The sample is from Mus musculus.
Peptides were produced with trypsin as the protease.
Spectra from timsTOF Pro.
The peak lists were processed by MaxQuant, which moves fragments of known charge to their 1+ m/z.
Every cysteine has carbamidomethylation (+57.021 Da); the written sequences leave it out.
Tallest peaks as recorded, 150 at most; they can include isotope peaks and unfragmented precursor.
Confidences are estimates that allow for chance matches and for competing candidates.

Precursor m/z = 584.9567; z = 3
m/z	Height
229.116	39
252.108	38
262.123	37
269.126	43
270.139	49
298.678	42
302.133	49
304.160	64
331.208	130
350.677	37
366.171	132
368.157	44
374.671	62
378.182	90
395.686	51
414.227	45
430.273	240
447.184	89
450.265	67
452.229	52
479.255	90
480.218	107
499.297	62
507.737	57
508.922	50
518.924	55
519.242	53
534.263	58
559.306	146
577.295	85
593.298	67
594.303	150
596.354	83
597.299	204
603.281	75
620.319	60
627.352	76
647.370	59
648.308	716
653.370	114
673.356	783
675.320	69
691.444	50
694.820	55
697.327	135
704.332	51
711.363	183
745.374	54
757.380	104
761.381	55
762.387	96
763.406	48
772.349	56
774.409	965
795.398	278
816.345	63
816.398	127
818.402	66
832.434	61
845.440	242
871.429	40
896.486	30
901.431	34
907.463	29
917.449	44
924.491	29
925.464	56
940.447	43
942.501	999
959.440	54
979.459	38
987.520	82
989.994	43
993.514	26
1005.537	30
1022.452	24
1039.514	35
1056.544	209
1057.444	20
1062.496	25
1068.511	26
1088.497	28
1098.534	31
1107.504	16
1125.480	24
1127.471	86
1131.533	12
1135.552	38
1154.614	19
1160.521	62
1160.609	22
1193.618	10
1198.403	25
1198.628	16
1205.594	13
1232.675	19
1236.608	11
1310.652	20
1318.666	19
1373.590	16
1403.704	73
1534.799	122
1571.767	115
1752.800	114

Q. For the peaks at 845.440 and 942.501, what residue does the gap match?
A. Delta = 97.061; match: proline (P) (residue mass 97.053).

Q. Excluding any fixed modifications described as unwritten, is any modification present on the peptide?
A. Yes. The peptide carries the following: dioxidation on W1.

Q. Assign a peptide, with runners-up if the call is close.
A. W(diox)IDIHNPATNEVVGR, probability 90%

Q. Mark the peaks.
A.
* 942.501 = y9
* 774.409 = y7
* 673.356 = y6
* 845.440 = y8
* 430.273 = y4
* 1056.544 = y10
* 597.299 = y11++
* 711.363 = y13++
* 697.327 = b5
* 331.208 = y3
* 1534.799 = y14
* 480.218 = int(DIHN)
* 757.380 = y7-NH3
* 447.184 = b3
* 1403.704 = y13-H2O
* 304.160 = a2
* 925.464 = y9-NH3
* 761.381 = b13++
* 414.227 = y8-H2O++
* 229.116 = int(ID)
* 979.459 = b8
* 252.108 = int(HN)
* 1039.514 = y10-NH3
* 924.491 = y9-H2O
* 1062.496 = b9-H2O
* 1193.618 = y11

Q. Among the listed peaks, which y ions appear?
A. y3, y4, y6, y7, y8, y9, y10, y11, y13 and y14.